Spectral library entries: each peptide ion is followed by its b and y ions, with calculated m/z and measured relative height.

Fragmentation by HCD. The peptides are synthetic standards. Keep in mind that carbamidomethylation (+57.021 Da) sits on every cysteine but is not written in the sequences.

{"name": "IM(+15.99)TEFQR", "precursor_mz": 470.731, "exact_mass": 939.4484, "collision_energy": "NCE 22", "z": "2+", "peakList": [[175.119, 3, "y1"], [261.127, 26, "b2"], [303.178, 2, "y2"], [340.672, 1, "y5++"], [362.174, 4, "b3"], [414.189, 14, "y6++"], [450.246, 8, "y3"], [491.217, 2, "b4"], [579.289, 11, "y4"], [638.285, 1, "b5"], [680.336, 100, "y5"], [766.344, 1, "b6"], [827.372, 22, "y6"]]}

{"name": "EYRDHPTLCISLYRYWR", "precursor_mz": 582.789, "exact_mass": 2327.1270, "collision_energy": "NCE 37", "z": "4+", "peakList": [[175.119, 53, "y1"], [351.154, 13, "b5++"], [361.198, 5, "y2"], [478.759, 6, "y6++"], [522.275, 28, "y7++"], [543.285, 13, "y12+++"], [564.241, 58, "b4"], [578.817, 28, "y8++"], [658.832, 82, "y9++"], [701.300, 98, "b5"], [715.374, 79, "y10++"], [765.898, 100, "y11++"], [814.424, 27, "y12++"], [940.467, 14, "y14++"]]}

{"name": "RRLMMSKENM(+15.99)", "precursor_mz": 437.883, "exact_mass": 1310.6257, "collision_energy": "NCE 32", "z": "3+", "peakList": [[166.053, 100, "y1"], [280.096, 13, "y2"], [344.691, 10, "b5++"], [388.207, 44, "b6++"], [452.254, 78, "b7++"], [516.776, 69, "b8++"], [573.797, 44, "b9++"]]}

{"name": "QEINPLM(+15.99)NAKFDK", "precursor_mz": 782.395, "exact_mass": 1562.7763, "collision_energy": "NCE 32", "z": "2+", "peakList": [[147.113, 37, "y1"], [258.108, 100, "b2"], [262.140, 28, "y2"], [371.193, 49, "b3"], [409.208, 34, "y3"], [485.235, 17, "b4"], [540.281, 73, "y9++"], [597.303, 14, "y10++"], [722.383, 27, "y6"], [869.419, 28, "y7"], [982.503, 12, "y8"], [1079.555, 93, "y9"], [1193.598, 27, "y10"], [1306.682, 17, "y11"]]}

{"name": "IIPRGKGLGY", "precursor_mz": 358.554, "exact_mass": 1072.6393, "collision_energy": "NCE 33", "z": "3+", "peakList": [[182.081, 77, "y1"], [227.175, 7, "b2"], [239.103, 53, "y2"], [361.737, 8, "b7++"], [424.243, 100, "y8++"], [480.785, 23, "y9++"], [594.325, 3, "y6"], [722.467, 5, "b7"], [750.426, 4, "y7"], [847.478, 20, "y8"]]}

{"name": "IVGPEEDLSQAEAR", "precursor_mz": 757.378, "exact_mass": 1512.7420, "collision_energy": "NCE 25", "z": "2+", "peakList": [[175.119, 3, "y1"], [213.160, 9, "b2"], [246.156, 7, "y2"], [270.181, 4, "b3"], [375.199, 5, "y3"], [446.236, 5, "y4"], [496.277, 2, "b5"], [574.294, 6, "y5"], [622.791, 36, "y11++"], [625.319, 1, "b6"], [651.302, 100, "y12++"], [661.326, 18, "y6"], [700.836, 19, "y13++"], [740.346, 3, "b7"], [774.410, 8, "y7"], [853.430, 1, "b8"], [889.437, 15, "y8"], [1018.480, 11, "y9"], [1068.521, 1, "b10"], [1139.558, 1, "b11"], [1147.523, 4, "y10"], [1244.575, 6, "y11"], [1268.600, 1, "b12"], [1301.597, 34, "y12"], [1400.665, 1, "y13"]]}

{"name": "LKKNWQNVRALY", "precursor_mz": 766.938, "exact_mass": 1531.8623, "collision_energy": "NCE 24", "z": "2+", "peakList": [[182.081, 1, "y1"], [242.186, 17, "b2"], [370.281, 9, "b3"], [484.324, 11, "b4"], [522.303, 13, "y4"], [584.341, 11, "b9++"], [619.859, 14, "b10++"], [621.372, 6, "y5"], [646.349, 100, "y10++"], [670.404, 7, "b5"], [676.401, 80, "b11++"], [710.396, 29, "y11++"], [735.415, 15, "y6"], [798.462, 5, "b6"], [863.473, 18, "y7"], [912.505, 2, "b7"], [1011.573, 6, "b8"], [1049.553, 25, "y8"], [1163.596, 47, "y9"], [1291.691, 19, "y10"]]}